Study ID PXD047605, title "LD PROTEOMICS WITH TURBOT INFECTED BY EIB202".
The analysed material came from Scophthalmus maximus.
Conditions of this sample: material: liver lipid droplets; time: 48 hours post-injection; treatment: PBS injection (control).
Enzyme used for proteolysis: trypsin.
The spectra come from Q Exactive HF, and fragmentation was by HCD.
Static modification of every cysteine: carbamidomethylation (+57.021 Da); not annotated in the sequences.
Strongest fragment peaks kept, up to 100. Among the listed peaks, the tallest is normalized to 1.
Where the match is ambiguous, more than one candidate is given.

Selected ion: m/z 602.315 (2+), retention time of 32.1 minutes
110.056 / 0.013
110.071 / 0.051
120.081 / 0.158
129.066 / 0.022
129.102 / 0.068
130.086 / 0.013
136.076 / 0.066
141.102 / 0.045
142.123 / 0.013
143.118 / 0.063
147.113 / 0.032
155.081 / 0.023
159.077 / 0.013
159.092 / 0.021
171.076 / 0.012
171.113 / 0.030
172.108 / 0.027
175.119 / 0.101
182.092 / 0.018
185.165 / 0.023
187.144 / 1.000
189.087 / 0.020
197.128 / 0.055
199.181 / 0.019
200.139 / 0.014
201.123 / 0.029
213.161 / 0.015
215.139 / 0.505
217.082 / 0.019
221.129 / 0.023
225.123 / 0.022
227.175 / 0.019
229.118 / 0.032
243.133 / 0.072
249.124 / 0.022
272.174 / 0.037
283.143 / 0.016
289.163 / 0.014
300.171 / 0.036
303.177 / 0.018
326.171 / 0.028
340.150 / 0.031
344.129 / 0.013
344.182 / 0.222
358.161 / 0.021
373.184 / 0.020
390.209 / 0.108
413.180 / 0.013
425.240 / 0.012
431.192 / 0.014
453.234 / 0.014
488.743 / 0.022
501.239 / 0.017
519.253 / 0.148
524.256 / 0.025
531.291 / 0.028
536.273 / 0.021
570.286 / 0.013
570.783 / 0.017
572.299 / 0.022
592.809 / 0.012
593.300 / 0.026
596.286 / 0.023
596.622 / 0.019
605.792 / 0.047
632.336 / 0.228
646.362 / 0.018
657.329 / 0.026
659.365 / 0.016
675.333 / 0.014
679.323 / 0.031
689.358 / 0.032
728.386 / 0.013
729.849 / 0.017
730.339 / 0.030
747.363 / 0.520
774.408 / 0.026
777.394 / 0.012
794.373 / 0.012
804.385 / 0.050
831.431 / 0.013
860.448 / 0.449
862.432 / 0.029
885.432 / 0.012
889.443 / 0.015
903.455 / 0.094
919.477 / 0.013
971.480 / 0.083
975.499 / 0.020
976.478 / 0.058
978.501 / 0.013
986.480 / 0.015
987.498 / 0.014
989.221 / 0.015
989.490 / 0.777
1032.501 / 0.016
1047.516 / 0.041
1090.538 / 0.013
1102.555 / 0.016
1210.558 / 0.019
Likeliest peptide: TLEIDLESQR, 0.99
Modifications: none | Calculated monoisotopic mass: 1202.6143 Da | Matched intensity: 70% | Order taken from the database: T1-L2
Ion assignments: 175.119 is y1; 303.177 is y2; 390.209 is y3; 519.253 is y4; 632.336 is y5; 747.363 is y6; 860.448 is y7; 989.490 is y8; 215.139 is b2; 344.182 is b3; 373.184 is y3-NH3; 501.239 is y4-H2O; 730.339 is y6-NH3; 971.480 is y8-H2O; 197.128 is b2-H2O; 326.171 is b3-H2O; 187.144 is a2; 189.087 is internal ES-CO; 201.123 is internal ID-CO; 217.082 is internal ES; 225.123 is internal LE-H2O; 229.118 is internal ID; 243.133 is internal LE; 340.150 is internal EID-H2O; 358.161 is internal EID